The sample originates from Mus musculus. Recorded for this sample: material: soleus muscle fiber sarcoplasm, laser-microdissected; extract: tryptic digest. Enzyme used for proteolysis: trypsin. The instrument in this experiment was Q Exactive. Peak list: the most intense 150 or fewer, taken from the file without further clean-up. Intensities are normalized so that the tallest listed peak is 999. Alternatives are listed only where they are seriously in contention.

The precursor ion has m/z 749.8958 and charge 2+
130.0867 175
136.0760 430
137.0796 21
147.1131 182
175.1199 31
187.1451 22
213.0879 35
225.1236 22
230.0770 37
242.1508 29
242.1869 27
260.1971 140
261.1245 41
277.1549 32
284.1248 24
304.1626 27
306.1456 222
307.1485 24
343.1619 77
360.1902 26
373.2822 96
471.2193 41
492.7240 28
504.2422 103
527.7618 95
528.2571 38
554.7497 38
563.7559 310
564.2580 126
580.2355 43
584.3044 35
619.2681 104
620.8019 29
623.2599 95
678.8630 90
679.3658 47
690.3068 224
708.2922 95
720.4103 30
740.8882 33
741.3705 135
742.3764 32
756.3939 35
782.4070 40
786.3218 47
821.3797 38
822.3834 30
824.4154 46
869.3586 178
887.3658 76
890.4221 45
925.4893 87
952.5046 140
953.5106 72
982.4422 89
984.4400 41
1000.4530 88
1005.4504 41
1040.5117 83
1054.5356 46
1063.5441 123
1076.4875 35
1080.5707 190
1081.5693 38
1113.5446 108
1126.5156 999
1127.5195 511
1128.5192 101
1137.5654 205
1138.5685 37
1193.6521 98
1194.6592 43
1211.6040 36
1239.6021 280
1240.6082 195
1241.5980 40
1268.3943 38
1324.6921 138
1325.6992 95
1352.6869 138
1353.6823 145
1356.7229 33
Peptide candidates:
  AAYLQGLNSADLLK plus a sodium ion in place of a proton (+21.982 Da), site not determined - 0.90
Source protein: Myosin-2 (Myh2, G3UW82)
Location: 387-400
Peak annotations:
mz,ion
147.1131,y1
260.1971,y2
373.2822,y3
782.4070,y7
952.5046,y9
1080.5707,y10
1193.6521,y11
1356.7229,y12
678.8630,y12(2+)
306.1456,b3
1126.5156,b11
1239.6021,b12
1352.6869,b13
130.0867,y1-NH3
242.1869,y2-H2O
1063.5441,y10-NH3
1211.6040,a12
1324.6921,a13
740.8882,precursor-H2O(2+)
242.1508,int. LQ
277.1549,int. YL
136.0760,imm(Y)
137.0796,imm(Y) M+1
307.1485,b3 M+1
679.3658,y12(2+) M+1
953.5106,y9 M+1
1081.5693,y10 M+1
1127.5195,b11 M+1
1128.5192,b11 M+2
1194.6592,y11 M+1
1240.6082,b12 M+1
1325.6992,a13 M+1
1353.6823,b13 M+1